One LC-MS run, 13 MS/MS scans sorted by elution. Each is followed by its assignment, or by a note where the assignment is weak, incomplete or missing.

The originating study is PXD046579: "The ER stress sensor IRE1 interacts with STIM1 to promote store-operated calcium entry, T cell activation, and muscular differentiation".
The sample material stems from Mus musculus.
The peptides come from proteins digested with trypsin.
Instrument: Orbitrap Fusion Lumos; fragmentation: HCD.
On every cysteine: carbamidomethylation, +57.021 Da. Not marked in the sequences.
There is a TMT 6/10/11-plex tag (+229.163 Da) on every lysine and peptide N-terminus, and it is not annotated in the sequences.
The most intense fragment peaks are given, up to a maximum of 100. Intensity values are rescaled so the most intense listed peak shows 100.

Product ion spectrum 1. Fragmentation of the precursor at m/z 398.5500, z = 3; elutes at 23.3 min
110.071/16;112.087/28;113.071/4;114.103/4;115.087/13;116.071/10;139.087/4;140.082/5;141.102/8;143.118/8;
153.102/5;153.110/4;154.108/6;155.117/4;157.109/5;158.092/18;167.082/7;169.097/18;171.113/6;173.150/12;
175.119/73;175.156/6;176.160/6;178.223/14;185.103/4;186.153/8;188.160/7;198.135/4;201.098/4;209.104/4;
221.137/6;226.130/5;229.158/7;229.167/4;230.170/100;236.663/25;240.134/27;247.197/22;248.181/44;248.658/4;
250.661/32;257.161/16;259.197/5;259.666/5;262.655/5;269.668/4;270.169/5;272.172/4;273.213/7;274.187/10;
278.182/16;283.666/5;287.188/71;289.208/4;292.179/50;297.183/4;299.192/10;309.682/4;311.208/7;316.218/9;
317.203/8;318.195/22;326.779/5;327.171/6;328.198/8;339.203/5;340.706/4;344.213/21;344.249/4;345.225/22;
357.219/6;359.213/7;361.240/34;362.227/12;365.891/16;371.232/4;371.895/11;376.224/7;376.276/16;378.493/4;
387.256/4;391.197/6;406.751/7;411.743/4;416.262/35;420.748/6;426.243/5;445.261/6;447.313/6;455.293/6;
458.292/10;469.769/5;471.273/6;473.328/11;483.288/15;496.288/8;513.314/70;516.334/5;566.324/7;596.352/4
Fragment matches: 112.087 -> imm(R-17), 157.109 -> y1-18, 158.092 -> y1-17, 175.119 -> y1, 230.170 -> intact tag, 240.134 -> internal PAA, 250.661 -> b2^2, 257.161 -> y5^2, 274.187 -> y2, 292.179 -> b3-98^2, 316.218 -> a1, 328.198 -> y3-17, 339.203 -> internal PAAV, 340.706 -> b4-98^2, 344.213 -> b1, 345.225 -> y3, 365.891 -> prec-98^3, 376.224 -> b5-98^2, 411.743 -> b6-98^2, 416.262 -> y4, 483.288 -> b2-17, 496.288 -> y5-17, 513.314 -> y5, 596.352 -> y6-98
Best candidate: NRT(+79.97)PAAVR - 0.99
Modifications: phosphorylation on T3; Precursor mass error: +0.1 ppm

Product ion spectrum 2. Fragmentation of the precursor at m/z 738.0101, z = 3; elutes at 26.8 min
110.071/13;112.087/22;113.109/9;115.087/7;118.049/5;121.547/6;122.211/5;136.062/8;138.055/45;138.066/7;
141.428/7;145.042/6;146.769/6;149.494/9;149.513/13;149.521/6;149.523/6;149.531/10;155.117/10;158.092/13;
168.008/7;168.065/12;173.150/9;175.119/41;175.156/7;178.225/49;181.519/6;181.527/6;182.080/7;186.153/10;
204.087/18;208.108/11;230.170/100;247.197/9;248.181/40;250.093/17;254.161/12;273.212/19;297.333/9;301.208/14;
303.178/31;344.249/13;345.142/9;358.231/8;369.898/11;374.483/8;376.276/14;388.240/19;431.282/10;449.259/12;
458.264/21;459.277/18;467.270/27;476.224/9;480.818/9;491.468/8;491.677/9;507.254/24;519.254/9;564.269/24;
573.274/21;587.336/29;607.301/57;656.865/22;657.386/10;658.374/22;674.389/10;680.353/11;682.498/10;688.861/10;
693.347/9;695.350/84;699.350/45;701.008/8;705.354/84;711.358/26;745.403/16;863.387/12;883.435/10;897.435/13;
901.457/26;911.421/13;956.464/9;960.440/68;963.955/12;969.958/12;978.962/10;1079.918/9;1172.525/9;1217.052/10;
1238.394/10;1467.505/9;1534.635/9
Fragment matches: 112.087 -> imm(R-17), 158.092 -> y1-17, 175.119 -> y1, 230.170 -> intact tag, 273.212 -> a1, 301.208 -> b1, 303.178 -> y2, 345.142 -> internal SEQ, 388.240 -> b2, 431.282 -> a3, 459.277 -> b3, 519.254 -> y4, 587.336 -> b4, 607.301 -> y10^2, 658.374 -> b5, 695.350 -> internal PRPSEQ, 705.354 -> prec-98^3, 745.403 -> b6, 863.387 -> y7, 901.457 -> b8-98, 960.440 -> y8
Best candidate: ASAQASSS(+79.97)PRPSEQSEQR - 0.90; else ASAQASS(+79.97)SPRPSEQSEQR - 0.05
Localization is not certain.
Modifications: phosphorylation on S8; Precursor mass error: -1.6 ppm

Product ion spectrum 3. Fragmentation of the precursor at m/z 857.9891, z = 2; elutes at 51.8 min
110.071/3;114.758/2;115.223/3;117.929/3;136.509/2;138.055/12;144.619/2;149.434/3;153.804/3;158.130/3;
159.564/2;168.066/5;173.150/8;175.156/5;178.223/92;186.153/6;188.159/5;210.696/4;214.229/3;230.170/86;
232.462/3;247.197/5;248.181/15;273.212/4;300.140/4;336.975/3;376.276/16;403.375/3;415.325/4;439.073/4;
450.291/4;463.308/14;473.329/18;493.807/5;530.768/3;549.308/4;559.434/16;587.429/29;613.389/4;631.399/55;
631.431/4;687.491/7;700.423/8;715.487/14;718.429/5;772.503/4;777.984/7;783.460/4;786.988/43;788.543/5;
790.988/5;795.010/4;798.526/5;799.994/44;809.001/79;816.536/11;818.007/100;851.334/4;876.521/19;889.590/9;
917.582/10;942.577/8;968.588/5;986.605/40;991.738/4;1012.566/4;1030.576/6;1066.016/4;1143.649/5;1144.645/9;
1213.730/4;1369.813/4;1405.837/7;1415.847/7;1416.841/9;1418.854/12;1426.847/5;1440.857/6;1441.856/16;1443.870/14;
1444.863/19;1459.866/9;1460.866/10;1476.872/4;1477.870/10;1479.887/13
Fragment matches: 230.170 -> intact tag, 376.276 -> y1, 450.291 -> b4-18^2, 463.308 -> y2, 493.807 -> b5-98^2, 559.434 -> a1, 587.429 -> b1, 613.389 -> y4-18, 631.399 -> y4, 687.491 -> a2, 700.423 -> y5-98, 715.487 -> b2, 788.543 -> a3, 798.526 -> b3-18, 809.001 -> prec-98^2, 816.536 -> b3, 889.590 -> a4, 917.582 -> b4, 986.605 -> b5-98, 1030.576 -> y8-98
Best candidate: KQTTS(+79.97)PASK - 0.80; else KQTT(+79.97)SPASK - 0.20
Localization is not certain.

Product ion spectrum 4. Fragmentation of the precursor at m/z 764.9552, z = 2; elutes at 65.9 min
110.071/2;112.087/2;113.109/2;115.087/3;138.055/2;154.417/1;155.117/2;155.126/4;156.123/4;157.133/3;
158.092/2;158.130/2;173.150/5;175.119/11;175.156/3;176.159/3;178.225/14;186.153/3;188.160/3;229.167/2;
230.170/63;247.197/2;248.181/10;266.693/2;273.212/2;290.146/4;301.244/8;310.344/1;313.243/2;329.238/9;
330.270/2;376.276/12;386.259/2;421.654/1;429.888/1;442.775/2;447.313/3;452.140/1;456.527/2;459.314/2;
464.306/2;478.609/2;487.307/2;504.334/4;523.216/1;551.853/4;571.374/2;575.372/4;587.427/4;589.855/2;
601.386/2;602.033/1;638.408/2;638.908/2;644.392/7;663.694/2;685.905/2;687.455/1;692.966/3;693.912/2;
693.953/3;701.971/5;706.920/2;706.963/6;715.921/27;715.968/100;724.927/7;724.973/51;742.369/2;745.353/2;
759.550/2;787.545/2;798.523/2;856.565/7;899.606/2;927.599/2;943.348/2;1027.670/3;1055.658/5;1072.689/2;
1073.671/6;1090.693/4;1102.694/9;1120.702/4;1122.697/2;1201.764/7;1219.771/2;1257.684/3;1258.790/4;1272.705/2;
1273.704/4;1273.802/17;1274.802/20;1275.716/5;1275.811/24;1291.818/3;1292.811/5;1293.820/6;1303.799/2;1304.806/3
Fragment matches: 230.170 -> intact tag, 301.244 -> a1, 329.238 -> b1, 376.276 -> y1, 464.306 -> b5-98^2, 487.307 -> y2-17, 504.334 -> y2, 551.853 -> y6-98^2, 575.372 -> y3, 644.392 -> y4-98, 715.968 -> prec-98^2, 742.369 -> y4, 759.550 -> a3, 787.545 -> b3, 856.565 -> b4-98, 927.599 -> b5-98, 1055.658 -> b6-98, 1102.694 -> y6-98
Best candidate: VTKS(+79.97)AQK - 0.99
Modifications: phosphorylation on S4; Precursor mass error: -2.3 ppm

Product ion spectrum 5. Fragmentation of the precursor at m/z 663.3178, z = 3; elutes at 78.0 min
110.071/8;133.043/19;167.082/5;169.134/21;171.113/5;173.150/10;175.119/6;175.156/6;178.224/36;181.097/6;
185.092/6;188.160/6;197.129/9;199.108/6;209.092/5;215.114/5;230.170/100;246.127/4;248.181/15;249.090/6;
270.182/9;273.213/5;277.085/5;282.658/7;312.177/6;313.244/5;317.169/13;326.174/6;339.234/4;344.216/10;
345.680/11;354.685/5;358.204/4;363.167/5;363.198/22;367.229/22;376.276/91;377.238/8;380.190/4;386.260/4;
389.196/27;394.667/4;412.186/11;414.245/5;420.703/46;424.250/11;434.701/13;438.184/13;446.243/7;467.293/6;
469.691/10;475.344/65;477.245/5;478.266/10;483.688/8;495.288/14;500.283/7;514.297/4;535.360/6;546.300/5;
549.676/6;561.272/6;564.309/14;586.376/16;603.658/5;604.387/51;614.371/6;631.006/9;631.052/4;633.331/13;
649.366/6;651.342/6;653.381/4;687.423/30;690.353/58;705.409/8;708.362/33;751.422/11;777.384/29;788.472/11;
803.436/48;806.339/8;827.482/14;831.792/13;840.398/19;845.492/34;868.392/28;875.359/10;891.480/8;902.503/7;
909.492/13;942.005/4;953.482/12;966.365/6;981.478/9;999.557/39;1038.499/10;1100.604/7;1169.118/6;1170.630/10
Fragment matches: 110.071 -> imm(H), 133.043 -> imm(C(cam)), 230.170 -> intact tag, 282.658 -> b4-98^2, 326.174 -> b5-98^2, 339.234 -> a1, 354.685 -> b6-98^2, 367.229 -> b1, 376.276 -> y1, 394.667 -> b6-18^2, 424.250 -> b2, 434.701 -> b7-98^2, 446.243 -> y6-18^2, 467.293 -> a3, 475.344 -> y2, 483.688 -> b7^2, 495.288 -> b3, 564.309 -> b4-98, 586.376 -> y3-18, 604.387 -> y3, 651.342 -> b5-98, 687.423 -> y4-64, 708.362 -> b6-98, 751.422 -> y4, 788.472 -> y5-64, 806.339 -> b6, 845.492 -> y6-64, 868.392 -> b7-98, 891.480 -> y6-18, 909.492 -> y6, 966.365 -> b7, 981.478 -> b8-98, 1038.499 -> b9-98
Best candidate: HGAS(+79.97)SGCLGTM(+15.99)EVK - 0.95
Modifications: phosphorylation on S4 and oxidation on M11; Precursor mass error: +0.3 ppm

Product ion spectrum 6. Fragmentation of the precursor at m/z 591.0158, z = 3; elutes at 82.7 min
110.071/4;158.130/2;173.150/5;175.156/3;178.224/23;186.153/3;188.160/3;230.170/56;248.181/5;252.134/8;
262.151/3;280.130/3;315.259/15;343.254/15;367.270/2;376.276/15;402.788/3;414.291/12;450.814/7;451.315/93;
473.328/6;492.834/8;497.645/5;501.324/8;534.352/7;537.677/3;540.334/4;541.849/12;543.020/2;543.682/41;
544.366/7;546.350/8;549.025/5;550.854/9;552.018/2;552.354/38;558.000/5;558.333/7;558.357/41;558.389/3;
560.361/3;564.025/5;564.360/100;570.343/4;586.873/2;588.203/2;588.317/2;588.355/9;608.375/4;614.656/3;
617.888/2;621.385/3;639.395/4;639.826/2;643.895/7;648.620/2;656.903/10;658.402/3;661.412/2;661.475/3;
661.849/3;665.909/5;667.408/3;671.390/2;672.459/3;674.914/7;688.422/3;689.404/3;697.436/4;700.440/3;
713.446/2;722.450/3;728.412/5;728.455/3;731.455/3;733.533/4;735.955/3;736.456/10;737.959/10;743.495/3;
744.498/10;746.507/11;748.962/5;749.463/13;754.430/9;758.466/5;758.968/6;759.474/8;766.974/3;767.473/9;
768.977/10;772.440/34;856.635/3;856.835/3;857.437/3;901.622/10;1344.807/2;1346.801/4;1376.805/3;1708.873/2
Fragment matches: 230.170 -> intact tag, 315.259 -> a1, 343.254 -> b1, 367.270 -> y2^2, 376.276 -> y1, 402.788 -> y3^2, 414.291 -> b2, 451.315 -> y4^2, 473.328 -> a3, 492.834 -> y5-98^2, 501.324 -> b3, 558.357 -> prec-98^3, 560.361 -> a4, 570.343 -> b4-18, 586.873 -> y7-98^2, 588.355 -> b4, 661.412 -> a5, 665.909 -> y9-98^2, 671.390 -> b5-18, 689.404 -> b5, 733.533 -> y2, 772.440 -> b6-98, 901.622 -> y4
Best candidate: IASSTT(+79.97)PAKK - 0.99
Modifications: phosphorylation on T6; Precursor mass error: -0.3 ppm

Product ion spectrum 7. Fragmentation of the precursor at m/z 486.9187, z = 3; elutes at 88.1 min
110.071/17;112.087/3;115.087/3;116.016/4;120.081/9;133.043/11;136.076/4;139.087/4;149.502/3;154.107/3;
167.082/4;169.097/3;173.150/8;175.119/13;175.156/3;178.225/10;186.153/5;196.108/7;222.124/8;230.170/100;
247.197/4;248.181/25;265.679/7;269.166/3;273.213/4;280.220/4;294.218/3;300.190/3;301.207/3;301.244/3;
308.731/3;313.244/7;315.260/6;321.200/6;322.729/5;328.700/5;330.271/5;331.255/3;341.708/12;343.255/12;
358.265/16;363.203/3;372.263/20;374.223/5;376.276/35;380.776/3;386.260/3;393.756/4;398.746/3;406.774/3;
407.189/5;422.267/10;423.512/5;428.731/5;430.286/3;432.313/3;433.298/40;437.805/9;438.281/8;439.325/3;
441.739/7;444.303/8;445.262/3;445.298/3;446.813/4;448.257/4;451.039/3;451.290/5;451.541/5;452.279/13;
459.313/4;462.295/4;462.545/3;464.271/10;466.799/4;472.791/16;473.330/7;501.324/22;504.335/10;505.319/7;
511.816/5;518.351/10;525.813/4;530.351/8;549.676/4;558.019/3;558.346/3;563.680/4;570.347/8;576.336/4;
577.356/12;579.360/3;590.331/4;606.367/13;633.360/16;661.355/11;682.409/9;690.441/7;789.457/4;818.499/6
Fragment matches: 133.043 -> imm(C(cam)), 230.170 -> intact tag, 265.679 -> y3^2, 300.190 -> y4-98^2, 315.260 -> a1, 343.255 -> b1, 358.265 -> y1-18, 376.276 -> y1, 433.298 -> y2, 444.303 -> b2, 473.330 -> a3, 501.324 -> b3, 530.351 -> y3, 633.360 -> a4, 661.355 -> b4
Best candidate: ITGCTS(+79.97)PGK - 0.95
Modifications: phosphorylation on S6; Precursor mass error: -0.8 ppm

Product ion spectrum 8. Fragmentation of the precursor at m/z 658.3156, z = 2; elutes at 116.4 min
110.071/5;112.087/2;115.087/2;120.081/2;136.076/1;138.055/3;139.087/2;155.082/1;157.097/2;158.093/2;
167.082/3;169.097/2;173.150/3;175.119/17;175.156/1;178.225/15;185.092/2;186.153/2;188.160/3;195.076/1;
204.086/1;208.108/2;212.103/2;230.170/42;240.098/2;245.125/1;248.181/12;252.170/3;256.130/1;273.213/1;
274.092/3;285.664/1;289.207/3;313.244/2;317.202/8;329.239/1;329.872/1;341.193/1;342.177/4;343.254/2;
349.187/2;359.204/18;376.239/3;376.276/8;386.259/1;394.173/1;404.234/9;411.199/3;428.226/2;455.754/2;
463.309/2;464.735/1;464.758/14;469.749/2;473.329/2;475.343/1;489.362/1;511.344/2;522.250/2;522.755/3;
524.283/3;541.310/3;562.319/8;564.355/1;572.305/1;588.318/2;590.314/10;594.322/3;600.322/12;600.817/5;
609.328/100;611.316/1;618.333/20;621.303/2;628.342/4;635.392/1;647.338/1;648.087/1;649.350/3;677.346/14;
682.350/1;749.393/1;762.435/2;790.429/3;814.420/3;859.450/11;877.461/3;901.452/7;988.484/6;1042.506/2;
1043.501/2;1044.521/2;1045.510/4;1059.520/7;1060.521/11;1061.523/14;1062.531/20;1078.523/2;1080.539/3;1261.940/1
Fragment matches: 112.087 -> imm(R-17), 157.097 -> internal PS-28, 158.093 -> y1-17, 167.082 -> internal PS-18, 175.119 -> y1, 185.092 -> internal PS, 230.170 -> intact tag, 245.125 -> y2-17, 289.207 -> a1, 317.202 -> b1, 341.193 -> y3-18, 342.177 -> y3-17, 359.204 -> y3, 376.239 -> a2, 404.234 -> b2, 428.226 -> y4-98, 541.310 -> y5-98, 562.319 -> a3, 572.305 -> b3-18, 590.314 -> b3, 609.328 -> prec-98^2, 628.342 -> y6-98, 649.350 -> a4, 677.346 -> b4, 762.435 -> a5, 790.429 -> b5, 814.420 -> y7-98, 859.450 -> b6-98, 901.452 -> y8-98
Best candidate: SSWSLS(+79.97)PSR - 0.99
Modifications: phosphorylation on S6; Precursor mass error: -0.4 ppm

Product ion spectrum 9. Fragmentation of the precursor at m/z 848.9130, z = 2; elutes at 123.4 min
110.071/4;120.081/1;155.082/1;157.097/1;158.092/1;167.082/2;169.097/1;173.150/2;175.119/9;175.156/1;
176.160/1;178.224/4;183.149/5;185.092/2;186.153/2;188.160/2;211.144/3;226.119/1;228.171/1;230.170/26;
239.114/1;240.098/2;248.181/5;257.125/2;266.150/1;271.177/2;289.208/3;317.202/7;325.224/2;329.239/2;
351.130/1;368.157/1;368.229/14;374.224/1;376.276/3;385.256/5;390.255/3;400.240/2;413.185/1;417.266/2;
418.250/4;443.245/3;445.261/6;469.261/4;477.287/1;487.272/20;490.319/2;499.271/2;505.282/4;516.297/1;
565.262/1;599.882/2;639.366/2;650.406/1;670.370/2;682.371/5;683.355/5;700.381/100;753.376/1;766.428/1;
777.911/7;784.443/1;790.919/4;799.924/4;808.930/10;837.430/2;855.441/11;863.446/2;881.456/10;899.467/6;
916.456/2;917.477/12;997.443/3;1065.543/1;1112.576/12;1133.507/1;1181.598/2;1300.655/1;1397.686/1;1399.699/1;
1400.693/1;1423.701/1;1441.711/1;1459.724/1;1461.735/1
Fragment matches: 157.097 -> internal PS-28, 158.092 -> y1-17, 167.082 -> internal PS-18, 175.119 -> y1, 183.149 -> internal PI-28, 185.092 -> internal PS, 211.144 -> internal PI, 230.170 -> intact tag, 271.177 -> y2-17, 289.208 -> a1, 317.202 -> b1, 368.229 -> y3-17, 385.256 -> y3, 390.255 -> a2, 400.240 -> b2-18, 413.185 -> internal PSMP, 418.250 -> b2, 487.272 -> b3-98, 499.271 -> y4-17, 516.297 -> y4, 682.371 -> y6-18, 683.355 -> y6-17, 700.381 -> y6, 784.443 -> b6-98, 799.924 -> prec-98^2, 899.467 -> b7-98, 916.456 -> y8, 997.443 -> b7, 1112.576 -> y10, 1181.598 -> y11-98
Best candidate: STS(+79.97)PVTDPSMPIR - 0.99
Modifications: phosphorylation on S3; Precursor mass error: +0.5 ppm

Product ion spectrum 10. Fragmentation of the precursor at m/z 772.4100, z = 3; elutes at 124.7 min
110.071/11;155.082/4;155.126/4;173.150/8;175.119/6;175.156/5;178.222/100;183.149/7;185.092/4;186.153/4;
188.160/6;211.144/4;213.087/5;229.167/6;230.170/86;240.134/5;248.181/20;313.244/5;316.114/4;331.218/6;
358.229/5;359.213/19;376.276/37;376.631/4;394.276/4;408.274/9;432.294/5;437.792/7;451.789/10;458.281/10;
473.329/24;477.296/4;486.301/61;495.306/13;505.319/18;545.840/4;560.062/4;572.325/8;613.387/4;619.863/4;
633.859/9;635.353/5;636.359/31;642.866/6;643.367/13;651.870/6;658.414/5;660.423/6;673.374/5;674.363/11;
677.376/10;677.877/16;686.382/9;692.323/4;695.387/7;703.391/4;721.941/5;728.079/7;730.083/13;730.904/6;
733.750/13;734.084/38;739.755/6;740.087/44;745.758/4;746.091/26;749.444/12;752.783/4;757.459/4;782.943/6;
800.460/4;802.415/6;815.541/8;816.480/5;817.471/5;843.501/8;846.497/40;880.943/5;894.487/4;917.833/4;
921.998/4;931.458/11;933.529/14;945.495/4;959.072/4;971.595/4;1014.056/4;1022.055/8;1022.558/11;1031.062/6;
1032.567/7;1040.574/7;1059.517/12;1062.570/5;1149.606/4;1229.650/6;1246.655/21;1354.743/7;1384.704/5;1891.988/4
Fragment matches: 230.170 -> intact tag, 331.218 -> a1, 359.213 -> b1, 376.276 -> y1, 408.274 -> b3^2, 451.789 -> b4^2, 458.281 -> b2, 486.301 -> b5-98^2, 505.319 -> y2, 636.359 -> y3, 642.866 -> b8-98^2, 686.382 -> b9-98^2, 739.755 -> prec-98^3, 749.444 -> y4, 815.541 -> b3, 846.497 -> y5, 933.529 -> y6, 971.595 -> b5-98, 1062.570 -> y7, 1149.606 -> y8, 1246.655 -> y9
Best candidate: EVKSS(+79.97)PSESPLMEK - 0.95
Modifications: phosphorylation on S5; Precursor mass error: -0.8 ppm

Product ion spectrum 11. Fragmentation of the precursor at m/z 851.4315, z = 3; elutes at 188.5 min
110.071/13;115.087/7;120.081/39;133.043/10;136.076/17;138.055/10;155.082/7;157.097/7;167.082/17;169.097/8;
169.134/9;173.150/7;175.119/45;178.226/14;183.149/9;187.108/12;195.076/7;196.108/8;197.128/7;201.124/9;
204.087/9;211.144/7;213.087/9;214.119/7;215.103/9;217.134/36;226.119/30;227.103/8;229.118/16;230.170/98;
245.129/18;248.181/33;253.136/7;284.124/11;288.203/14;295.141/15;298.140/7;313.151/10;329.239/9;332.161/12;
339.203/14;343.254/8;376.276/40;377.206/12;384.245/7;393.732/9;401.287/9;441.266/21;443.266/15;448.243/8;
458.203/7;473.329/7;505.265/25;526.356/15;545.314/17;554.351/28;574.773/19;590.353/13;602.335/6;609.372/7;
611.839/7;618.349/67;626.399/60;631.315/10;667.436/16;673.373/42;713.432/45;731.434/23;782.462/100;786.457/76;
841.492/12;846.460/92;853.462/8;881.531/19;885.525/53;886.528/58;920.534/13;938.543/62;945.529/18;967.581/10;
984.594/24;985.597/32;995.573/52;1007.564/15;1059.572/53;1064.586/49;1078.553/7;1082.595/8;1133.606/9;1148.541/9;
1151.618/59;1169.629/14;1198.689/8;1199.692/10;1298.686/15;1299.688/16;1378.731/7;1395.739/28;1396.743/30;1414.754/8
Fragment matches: 120.081 -> imm(F), 175.119 -> y1, 230.170 -> intact tag, 288.203 -> y2, 295.141 -> internal PQS-18, 313.151 -> internal PQS, 332.161 -> internal PFS, 339.203 -> internal PQL, 377.206 -> b1, 384.245 -> b2-64, 401.287 -> y3, 441.266 -> b3-64, 448.243 -> b2, 505.265 -> b3, 554.351 -> b4-64, 590.353 -> a4, 609.372 -> y5-17, 618.349 -> b4, 626.399 -> y5, 667.436 -> b5-64, 713.432 -> y6, 731.434 -> b5, 782.462 -> b6-64, 841.492 -> y7, 846.460 -> b6, 881.531 -> b7-64, 920.534 -> y8-18, 938.543 -> y8, 945.529 -> b7, 995.573 -> b8-64, 1007.564 -> y9-98, 1059.572 -> b8, 1064.586 -> y10-98, 1151.618 -> y11-98, 1298.686 -> y12-98, 1299.688 -> y12-98 13C, 1395.739 -> y13-98, 1396.743 -> y13-98 13C
Best candidate: M(+15.99)AGILDVNPFSGS(+79.97)PQSPQLIR - 0.98
Modifications: oxidation on M1 and phosphorylation on S13; Precursor mass error: +0.7 ppm

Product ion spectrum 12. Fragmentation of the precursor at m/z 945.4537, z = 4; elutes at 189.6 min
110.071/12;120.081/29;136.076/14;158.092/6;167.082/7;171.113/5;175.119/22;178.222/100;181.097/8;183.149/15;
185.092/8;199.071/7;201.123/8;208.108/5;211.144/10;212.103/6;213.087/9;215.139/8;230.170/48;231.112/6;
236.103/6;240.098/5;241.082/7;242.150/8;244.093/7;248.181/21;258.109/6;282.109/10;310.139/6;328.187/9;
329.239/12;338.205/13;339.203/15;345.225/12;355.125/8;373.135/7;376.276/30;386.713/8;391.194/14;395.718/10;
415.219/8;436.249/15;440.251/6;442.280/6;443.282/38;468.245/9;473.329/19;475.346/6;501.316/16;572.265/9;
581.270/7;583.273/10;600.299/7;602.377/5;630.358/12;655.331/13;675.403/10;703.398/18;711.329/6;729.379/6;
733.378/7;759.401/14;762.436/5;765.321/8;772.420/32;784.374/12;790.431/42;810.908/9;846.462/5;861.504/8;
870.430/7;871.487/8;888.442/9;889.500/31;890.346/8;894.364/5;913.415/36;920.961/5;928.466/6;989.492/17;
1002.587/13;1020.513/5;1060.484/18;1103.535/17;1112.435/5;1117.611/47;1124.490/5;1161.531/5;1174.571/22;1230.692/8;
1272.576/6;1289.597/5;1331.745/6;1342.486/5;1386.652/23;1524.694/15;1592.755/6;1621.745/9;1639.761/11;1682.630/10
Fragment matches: 136.076 -> imm(Y), 158.092 -> y1-17, 175.119 -> y1, 230.170 -> intact tag, 328.187 -> internal VID, 329.239 -> b1, 339.203 -> internal PLQ, 345.225 -> y3, 355.125 -> internal QED-18, 373.135 -> internal QED, 415.219 -> internal SVID, 440.251 -> internal TPLQ, 443.282 -> b2, 468.245 -> internal PLQE, 501.316 -> y5, 583.273 -> internal PLQED, 630.358 -> y6, 675.403 -> a4, 703.398 -> b4, 711.329 -> internal PLQEDQ, 759.401 -> y7, 762.436 -> a5, 772.420 -> b5-18, 790.431 -> b5, 861.504 -> a6, 870.430 -> y8-18, 871.487 -> b6-18, 888.442 -> y8, 889.500 -> b6, 920.961 -> prec-98^4, 989.492 -> y9, 1002.587 -> b7, 1103.535 -> y10, 1117.611 -> b8, 1174.571 -> y11, 1230.692 -> b9, 1272.576 -> y12-17, 1289.597 -> y12, 1331.745 -> b10, 1386.652 -> y13, 1639.761 -> y16-98
Best candidate: VNPYSVIDITPLQEDQPSS(+79.97)PDANTEEEGVGLR - 0.70; else VNPYSVIDITPLQEDQPS(+79.97)SPDANTEEEGVGLR - 0.15; else VNPYSVIDIT(+79.97)PLQEDQPSSPDANTEEEGVGLR - 0.10
Localization is not certain.

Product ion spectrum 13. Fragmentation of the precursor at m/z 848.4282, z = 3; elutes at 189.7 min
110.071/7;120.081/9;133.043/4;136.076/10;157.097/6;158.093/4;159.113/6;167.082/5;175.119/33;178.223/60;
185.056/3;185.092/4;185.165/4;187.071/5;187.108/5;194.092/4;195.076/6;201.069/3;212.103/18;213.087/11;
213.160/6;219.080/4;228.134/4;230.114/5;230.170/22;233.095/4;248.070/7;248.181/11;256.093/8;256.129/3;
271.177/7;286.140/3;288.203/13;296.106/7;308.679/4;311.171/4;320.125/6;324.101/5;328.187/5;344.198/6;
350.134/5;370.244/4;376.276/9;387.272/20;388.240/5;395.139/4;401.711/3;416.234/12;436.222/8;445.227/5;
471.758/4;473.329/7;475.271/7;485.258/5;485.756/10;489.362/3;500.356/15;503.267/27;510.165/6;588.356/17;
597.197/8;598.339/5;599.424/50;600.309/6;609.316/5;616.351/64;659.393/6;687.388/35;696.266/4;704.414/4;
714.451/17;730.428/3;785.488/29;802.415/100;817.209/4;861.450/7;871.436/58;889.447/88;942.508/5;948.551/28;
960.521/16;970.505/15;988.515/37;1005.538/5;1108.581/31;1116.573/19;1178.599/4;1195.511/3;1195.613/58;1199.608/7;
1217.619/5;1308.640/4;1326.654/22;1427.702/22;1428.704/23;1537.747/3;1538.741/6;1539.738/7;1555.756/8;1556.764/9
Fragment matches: 133.043 -> imm(C(cam)), 136.076 -> imm(Y), 158.093 -> y1-17, 159.113 -> internal SV-28, 175.119 -> y1, 185.165 -> internal VI-28, 187.071 -> internal AD, 187.108 -> internal SV, 201.069 -> internal MS-18, 212.103 -> internal QT-18, 213.160 -> internal VI, 219.080 -> internal MS, 228.134 -> internal VQ, 230.114 -> internal QT, 230.170 -> intact tag, 233.095 -> internal TM, 248.070 -> internal SC, 271.177 -> y2-17, 286.140 -> internal ADV, 288.203 -> y2, 296.106 -> internal CY-28, 320.125 -> internal TMS, 324.101 -> internal CY, 328.187 -> internal DVI, 350.134 -> internal YAD, 370.244 -> y3-17, 387.272 -> y3, 388.240 -> a2, 395.139 -> internal CYA, 416.234 -> b2, 475.271 -> a3, 485.258 -> b3-18, 500.356 -> y4, 503.267 -> b3, 510.165 -> internal CYAD, 588.356 -> a4, 598.339 -> b4-18, 599.424 -> y5, 616.351 -> b4, 659.393 -> a5, 687.388 -> b5, 714.451 -> y6, 785.488 -> y7, 802.415 -> b6, 861.450 -> a7, 871.436 -> y15^2, 889.447 -> b7, 948.551 -> y8, 960.521 -> a8, 970.505 -> b8-18, 988.515 -> b8, 1108.581 -> y9, 1116.573 -> b9, 1195.613 -> y10, 1199.608 -> b10-18, 1217.619 -> b10, 1308.640 -> y11-18, 1326.654 -> y11, 1427.702 -> y12, 1428.704 -> y12 13C, 1537.747 -> y13-18, 1538.741 -> y13-17, 1539.738 -> y13-17 13C, 1555.756 -> y13, 1556.764 -> y13 13C
Best candidate: GESLADSVQTMSCYADVIVLR - 0.99
Modifications: only the fixed ones; Precursor mass error: +0.7 ppm